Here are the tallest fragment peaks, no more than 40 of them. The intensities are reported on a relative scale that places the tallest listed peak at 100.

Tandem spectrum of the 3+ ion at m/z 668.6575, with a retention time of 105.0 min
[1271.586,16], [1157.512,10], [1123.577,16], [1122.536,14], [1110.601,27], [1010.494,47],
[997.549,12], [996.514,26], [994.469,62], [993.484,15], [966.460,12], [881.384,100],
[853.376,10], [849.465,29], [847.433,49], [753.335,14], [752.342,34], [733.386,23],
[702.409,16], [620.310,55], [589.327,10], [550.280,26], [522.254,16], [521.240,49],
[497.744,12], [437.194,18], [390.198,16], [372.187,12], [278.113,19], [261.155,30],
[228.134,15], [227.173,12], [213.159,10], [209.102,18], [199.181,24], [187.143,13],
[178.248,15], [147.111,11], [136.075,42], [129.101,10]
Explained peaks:
129.101	y1-H2O
136.075	immonium Y
147.111	y1
209.102	b2
213.159	IV internal
228.134	NI internal
261.155	y2
278.113	YN internal
372.187	y3-H2O
390.198	y3
437.194	b4
497.744	b9++
521.240	y4
550.280	b5
620.310	y5
733.386	y6
752.342	b7
847.433	y7
881.384	b8
993.484	y8-NH3
994.469	b9
1010.494	y8
1123.577	y9
1157.512	b10
1271.586	b11
Call: HAPMISDEIYNIVMENK (secure)
Mods: none
Molecular formula: C87H138N22O28S2
Matched intensity: 74%
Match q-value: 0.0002
Observed mass: 2002.951 Da
Residues whose order the peaks leave open: H1-A2, P3-M4, S6-D7

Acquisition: Recorded for this sample: organism: Saccharomyces cerevisiae. The digesting enzyme was trypsin. Ion dissociation was performed by HCD.